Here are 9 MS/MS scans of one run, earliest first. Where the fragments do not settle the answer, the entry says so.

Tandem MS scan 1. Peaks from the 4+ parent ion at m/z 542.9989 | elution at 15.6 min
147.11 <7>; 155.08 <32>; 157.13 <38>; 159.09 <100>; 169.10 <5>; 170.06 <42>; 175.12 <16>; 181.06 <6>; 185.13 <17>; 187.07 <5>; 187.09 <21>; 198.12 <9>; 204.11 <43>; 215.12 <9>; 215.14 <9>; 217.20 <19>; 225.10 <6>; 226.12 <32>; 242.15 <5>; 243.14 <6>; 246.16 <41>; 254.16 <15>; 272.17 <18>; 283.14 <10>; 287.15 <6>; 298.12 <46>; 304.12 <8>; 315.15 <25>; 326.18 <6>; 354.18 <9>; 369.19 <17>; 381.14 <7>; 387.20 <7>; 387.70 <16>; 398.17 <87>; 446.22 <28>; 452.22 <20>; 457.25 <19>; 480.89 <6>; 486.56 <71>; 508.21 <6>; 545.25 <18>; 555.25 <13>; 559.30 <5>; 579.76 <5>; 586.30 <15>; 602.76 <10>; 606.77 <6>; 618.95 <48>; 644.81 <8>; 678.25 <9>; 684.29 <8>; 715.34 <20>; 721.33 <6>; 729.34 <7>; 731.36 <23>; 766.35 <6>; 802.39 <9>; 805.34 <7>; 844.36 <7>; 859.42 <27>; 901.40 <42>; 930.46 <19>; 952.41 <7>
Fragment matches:
159.09: immonium W
175.12: y1
246.16: y2
283.14: int(PQG)
287.15: a2
298.12: b2-NH3
315.15: b2
354.18: int(QPQ)
369.19: int(DPR)
387.70: y6++
398.17: int(PQGD)
452.22: y7++
486.56: y12+++
545.25: y9++
555.25: int(PRDAD)
602.76: y10++
618.95: y16+++
684.29: int(PRDADE)
729.34: y12++
Proposed sequence: WQPQGDPRDADENREEAR
Posterior probability: 0.90
Precursor mass error: +1.6 ppm
Explained intensity: 47%
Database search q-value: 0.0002
Neutral mass: 2167.966 Da
Another precursor seems to contribute: ALGEEEGGAPR, 2+, precursor 543.26. Ions: b2 185.13, b3 242.15, y2 272.17, y5 457.25, y6 586.30, y7 715.34, y9 901.40

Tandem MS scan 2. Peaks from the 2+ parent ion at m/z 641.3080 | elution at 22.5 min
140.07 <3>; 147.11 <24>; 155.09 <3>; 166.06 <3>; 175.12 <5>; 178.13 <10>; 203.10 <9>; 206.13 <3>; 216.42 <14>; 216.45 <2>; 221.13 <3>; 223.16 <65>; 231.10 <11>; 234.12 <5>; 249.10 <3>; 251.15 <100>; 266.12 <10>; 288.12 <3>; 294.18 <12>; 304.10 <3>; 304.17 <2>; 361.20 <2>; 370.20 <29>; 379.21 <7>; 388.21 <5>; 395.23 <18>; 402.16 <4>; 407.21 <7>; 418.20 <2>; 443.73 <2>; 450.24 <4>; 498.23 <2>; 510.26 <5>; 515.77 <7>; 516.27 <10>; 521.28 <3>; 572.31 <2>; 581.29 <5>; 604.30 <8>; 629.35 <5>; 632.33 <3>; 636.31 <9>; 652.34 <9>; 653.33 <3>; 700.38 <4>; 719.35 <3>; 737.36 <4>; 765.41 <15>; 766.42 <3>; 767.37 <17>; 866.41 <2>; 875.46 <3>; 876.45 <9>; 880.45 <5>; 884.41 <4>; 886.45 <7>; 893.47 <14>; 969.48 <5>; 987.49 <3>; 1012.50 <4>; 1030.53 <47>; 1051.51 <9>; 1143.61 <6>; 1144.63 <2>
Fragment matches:
175.12: y1
203.10: a2
231.10: b2
288.12: b3
304.17: y2
402.16: b4
418.20: y3
604.30: y5
767.37: y6
880.45: y7
1051.51: y9
Proposed sequence: TEGNIYSVNER
Posterior probability: 0.90
Precursor mass error: +1.4 ppm
Explained intensity: 12%
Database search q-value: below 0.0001
Neutral mass: 1280.601 Da

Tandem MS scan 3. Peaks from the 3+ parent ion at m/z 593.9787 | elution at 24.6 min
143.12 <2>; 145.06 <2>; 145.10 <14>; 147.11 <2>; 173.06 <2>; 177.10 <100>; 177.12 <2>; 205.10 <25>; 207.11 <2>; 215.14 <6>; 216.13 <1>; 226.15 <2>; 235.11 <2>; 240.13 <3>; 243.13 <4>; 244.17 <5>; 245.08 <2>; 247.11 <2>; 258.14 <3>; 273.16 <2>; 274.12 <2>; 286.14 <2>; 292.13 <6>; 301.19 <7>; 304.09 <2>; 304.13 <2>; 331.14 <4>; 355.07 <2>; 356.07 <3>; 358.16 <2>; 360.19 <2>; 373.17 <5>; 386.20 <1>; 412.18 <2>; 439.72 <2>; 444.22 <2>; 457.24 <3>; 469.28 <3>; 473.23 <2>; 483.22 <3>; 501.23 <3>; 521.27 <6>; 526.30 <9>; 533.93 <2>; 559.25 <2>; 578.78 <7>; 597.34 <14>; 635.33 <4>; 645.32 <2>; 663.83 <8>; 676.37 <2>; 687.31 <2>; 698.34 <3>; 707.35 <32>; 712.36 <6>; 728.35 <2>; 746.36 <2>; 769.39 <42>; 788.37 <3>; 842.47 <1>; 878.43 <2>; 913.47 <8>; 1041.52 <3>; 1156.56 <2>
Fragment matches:
147.11: y1
215.14: a2
243.13: b2
358.16: b3
676.37: y14++
Proposed sequence: IEDASGASRPGPPPLSTK
Posterior probability: 0.60
Other possibilities: anything else (0.40)
Neutral mass: 1778.914 Da

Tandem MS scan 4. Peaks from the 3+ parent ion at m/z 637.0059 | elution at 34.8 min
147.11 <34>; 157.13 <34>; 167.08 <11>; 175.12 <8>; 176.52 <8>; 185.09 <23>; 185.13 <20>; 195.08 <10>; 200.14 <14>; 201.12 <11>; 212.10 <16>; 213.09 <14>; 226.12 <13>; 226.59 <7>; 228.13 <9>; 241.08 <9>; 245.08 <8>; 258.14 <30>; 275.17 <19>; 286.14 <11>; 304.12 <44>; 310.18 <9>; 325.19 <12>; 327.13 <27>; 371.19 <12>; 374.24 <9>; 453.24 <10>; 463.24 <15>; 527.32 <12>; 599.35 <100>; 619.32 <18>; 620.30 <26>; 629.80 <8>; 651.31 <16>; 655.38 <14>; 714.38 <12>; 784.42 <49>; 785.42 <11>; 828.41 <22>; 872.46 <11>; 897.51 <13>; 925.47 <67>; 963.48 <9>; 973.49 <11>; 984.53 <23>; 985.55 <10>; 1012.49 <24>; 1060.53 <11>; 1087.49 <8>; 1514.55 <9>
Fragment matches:
147.11: y1
167.08: int(SP-H2O)
185.09: int(SP)
200.14: int(QV-CO)
201.12: int(LS)
212.10: int(PN)
213.09: int(DP)
226.12: int(PQ)
228.13: int(QV)
258.14: y2-NH3
275.17: y2
286.14: int(VGE)
325.19: int(PQV)
327.13: int(PND)
371.19: int(ELQ)
374.24: y3
453.24: int(PQVQ)
463.24: y8++
527.32: b5
599.35: y5
651.31: int(PNDPQV)
655.38: b6
714.38: y6
784.42: b7
828.41: y7
897.51: b8
925.47: y8
984.53: b9
1012.49: y9
Proposed sequence: KVGELQELSPNDPQVQK
Posterior probability: 0.99
Precursor mass error: +0.3 ppm
Explained intensity: 69%
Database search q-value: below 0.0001
Neutral mass: 1907.996 Da

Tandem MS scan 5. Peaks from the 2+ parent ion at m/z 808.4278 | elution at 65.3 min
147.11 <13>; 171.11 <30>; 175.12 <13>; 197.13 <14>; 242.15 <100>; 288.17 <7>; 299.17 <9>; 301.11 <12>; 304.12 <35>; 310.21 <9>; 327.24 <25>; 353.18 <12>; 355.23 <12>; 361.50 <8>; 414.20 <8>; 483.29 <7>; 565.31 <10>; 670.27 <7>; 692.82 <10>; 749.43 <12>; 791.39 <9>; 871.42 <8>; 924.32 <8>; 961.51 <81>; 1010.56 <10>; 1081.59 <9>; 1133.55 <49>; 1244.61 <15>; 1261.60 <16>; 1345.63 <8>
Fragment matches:
171.11: b2
175.12: y1
242.15: b3
299.17: int(LQG)
301.11: int(QGD)
327.24: a4
355.23: b4
414.20: int(LQGD)
483.29: b5
565.31: y4
749.43: y6
961.51: y8
1133.55: y10
1244.61: y11-NH3
1261.60: y11
Proposed sequence: LGALQGDPDALNLYR
Posterior probability: 0.99
Precursor mass error: +2.8 ppm
Explained intensity: 70%
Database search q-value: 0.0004
Neutral mass: 1614.841 Da

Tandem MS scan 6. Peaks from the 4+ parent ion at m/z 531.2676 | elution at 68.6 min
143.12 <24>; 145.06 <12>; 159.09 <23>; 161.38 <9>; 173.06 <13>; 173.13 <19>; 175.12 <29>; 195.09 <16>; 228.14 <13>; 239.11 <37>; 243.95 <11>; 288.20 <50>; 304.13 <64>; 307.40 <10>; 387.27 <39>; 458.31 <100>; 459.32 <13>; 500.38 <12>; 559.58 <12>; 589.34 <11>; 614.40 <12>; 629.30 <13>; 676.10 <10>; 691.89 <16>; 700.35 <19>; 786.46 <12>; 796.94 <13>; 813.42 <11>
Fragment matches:
145.06: a2
159.09: immonium W
173.06: b2
175.12: y1
228.14: int(GVA)
288.20: y2
387.27: y3
458.31: y4
614.40: y6
786.46: y8
Proposed sequence: DGTAAIHFEHAWGDGVAVLR
Posterior probability: 0.90
Precursor mass error: +1.0 ppm
Explained intensity: 49%
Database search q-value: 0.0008
Neutral mass: 2121.041 Da

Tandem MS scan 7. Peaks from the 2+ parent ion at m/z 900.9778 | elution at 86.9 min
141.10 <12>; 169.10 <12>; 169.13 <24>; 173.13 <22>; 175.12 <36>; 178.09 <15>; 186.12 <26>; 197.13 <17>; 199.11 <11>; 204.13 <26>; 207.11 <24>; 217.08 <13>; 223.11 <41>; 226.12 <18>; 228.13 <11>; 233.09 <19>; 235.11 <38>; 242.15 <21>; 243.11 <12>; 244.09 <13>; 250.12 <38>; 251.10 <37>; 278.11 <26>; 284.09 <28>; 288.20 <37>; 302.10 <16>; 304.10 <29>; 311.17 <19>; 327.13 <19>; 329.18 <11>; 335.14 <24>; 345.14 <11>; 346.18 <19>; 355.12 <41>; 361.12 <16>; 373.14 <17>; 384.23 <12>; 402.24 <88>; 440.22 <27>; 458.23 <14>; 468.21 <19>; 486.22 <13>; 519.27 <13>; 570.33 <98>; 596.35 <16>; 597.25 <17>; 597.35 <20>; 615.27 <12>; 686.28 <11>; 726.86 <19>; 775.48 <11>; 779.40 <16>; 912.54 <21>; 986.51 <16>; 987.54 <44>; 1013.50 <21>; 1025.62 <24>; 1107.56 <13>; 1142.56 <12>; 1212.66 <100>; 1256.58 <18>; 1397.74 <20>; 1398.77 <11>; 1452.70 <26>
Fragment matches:
175.12: y1
217.08: b2
775.48: y6
912.54: y7
1025.62: y8
Proposed sequence: SETEESILHQLFIVR
Posterior probability: 0.90
Precursor mass error: -0.4 ppm
Explained intensity: 7%
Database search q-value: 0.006
Neutral mass: 1799.941 Da

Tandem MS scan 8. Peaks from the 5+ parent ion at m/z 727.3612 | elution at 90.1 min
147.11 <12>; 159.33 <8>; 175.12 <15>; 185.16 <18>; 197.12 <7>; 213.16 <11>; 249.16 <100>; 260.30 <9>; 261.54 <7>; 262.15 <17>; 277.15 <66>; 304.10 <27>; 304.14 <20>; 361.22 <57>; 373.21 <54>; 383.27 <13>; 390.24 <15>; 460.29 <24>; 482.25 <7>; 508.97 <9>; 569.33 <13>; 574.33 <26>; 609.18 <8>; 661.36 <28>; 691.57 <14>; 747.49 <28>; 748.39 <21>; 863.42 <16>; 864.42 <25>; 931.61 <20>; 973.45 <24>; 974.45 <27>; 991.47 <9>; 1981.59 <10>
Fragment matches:
175.12: y1
185.16: int(LV-CO)
213.16: int(LV)
249.16: a2
262.15: y2
277.15: b2
361.22: y3
390.24: b3
460.29: y4
574.33: y5
661.36: y6
748.39: y7
863.42: y8
864.42: y15-NH3++
974.45: y9-NH3
991.47: y9
Proposed sequence: LYLVFPHDSSALSSSFHHLQLFDQDSSNVVSR
Posterior probability: 0.90
Precursor mass error: +0.0 ppm
Explained intensity: 62%
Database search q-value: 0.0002
Neutral mass: 3631.770 Da
Another precursor seems to contribute: RILPPGLLAYLDSSDPVPEK, 3+, precursor 727.40. Ions: y1 147.11, y3 373.21, b3 383.27, y5 569.33, b7 747.49, b9 931.61, y9 973.45

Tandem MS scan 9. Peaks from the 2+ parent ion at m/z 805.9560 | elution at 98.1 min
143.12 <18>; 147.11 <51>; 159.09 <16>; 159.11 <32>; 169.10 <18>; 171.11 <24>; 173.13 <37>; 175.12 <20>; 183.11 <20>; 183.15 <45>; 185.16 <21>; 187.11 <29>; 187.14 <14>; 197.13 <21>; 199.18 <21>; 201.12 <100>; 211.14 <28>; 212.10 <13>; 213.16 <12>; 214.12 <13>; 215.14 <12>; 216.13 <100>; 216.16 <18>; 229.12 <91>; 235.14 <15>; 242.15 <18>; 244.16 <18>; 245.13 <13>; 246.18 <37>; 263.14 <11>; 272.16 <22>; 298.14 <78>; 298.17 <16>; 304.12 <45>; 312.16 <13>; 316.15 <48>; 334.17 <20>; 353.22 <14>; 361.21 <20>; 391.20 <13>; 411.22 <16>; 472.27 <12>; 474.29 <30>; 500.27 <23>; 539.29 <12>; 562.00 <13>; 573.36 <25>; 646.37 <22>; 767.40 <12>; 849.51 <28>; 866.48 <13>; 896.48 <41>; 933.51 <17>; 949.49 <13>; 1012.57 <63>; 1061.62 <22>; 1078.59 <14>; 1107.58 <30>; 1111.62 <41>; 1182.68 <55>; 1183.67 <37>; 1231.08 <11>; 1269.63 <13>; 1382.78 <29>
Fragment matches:
143.12: int(AV-CO)
147.11: y1
171.11: int(AV)
185.16: int(LV-CO)
201.12: a2
213.16: int(LV)
229.12: b2
235.14: int(VY-CO)
246.18: y2
263.14: int(VY)
272.16: int(SIA)
298.14: b3-H2O
316.15: b3
334.17: int(AVY)
361.21: y3
411.22: b4-H2O
474.29: y4
500.27: b5
539.29: int(VYYL)
573.36: y5
849.51: y7
1012.57: y8
1182.68: y10
1382.78: y12
Proposed sequence: VESIAVYYLVLDVK
Posterior probability: 0.99
Precursor mass error: +0.5 ppm
Explained intensity: 48%
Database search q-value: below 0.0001
Neutral mass: 1609.897 Da

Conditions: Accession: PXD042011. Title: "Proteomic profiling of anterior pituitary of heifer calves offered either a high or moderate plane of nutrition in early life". Sample from Bos taurus. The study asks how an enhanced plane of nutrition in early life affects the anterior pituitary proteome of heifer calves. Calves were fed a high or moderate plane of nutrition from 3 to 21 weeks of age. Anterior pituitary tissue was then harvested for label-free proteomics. Recorded for this sample: material: anterior pituitary; time: 21 weeks of age. The proteins were cleaved with trypsin. Instrument used: Q Exactive HF. Fragmentation used: HCD.